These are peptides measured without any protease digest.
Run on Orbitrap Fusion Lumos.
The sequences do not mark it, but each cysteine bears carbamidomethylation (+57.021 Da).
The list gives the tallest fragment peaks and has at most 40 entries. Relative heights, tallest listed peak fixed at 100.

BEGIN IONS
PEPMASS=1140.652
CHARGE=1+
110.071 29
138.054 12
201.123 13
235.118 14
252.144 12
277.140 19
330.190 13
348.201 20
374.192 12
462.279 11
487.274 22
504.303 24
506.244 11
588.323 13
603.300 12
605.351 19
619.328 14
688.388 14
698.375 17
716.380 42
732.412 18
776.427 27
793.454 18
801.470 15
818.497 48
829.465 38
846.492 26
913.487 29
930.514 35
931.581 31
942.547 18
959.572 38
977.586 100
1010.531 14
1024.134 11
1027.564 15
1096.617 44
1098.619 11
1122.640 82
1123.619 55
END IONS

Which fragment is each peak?
y6 at 793.45; y7 at 930.51; y8 at 1027.56; b3 at 348.20; b4 at 504.30; b5 at 605.35; b7 at 846.49; b8 at 959.57; y6-NH3 at 776.43; y7-NH3 at 913.49; y8-NH3 at 1010.53; b4-NH3 at 487.27; b5-NH3 at 588.32; b6-NH3 at 716.38; b7-NH3 at 829.47; b8-NH3 at 942.55; a7 at 818.50; a8 at 931.58; prec-H2O at 1122.64; prec-NH3 at 1123.62; int(PH) at 235.12; imm(H) at 110.07

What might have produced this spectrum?
LPHRTQILY, probability 99%